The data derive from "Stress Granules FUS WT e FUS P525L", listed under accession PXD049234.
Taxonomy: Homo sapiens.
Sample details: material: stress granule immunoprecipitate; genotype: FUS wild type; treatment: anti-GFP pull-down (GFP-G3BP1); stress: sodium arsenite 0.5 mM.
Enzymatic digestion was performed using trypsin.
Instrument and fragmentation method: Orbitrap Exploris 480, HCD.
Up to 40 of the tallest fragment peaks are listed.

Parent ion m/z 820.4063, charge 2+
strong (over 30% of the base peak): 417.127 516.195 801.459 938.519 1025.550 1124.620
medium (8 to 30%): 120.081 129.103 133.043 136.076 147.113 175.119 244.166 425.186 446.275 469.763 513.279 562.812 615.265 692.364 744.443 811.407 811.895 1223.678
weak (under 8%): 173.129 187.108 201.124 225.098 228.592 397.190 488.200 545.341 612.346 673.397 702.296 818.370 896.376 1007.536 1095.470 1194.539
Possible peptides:
1. C[+39.9949]IC[+57.0215]VVSHGAQVSALR (leaning, 75%)
Peak labels: [(133.043, "Imm-C(cam)"), (175.119, "y1"), (187.108, "int(VS)"), (225.098, "int(SH)"), (417.127, "b3"), (446.275, "y4"), (469.763, "y9++"), (488.200, "a4"), (513.279, "y10++"), (516.195, "b4"), (545.341, "y5"), (562.812, "y11++"), (612.346, "y12++"), (615.265, "b5"), (673.397, "y6"), (692.364, "y13++"), (702.296, "b6"), (744.443, "y7"), (801.459, "y8"), (811.407, "precursor-H2O++"), (811.895, "precursor-NH3++"), (896.376, "b8"), (938.519, "y9"), (1007.536, "y10-H2O"), (1025.550, "y10"), (1095.470, "b10"), (1124.620, "y11"), (1194.539, "b11"), (1223.678, "y12")]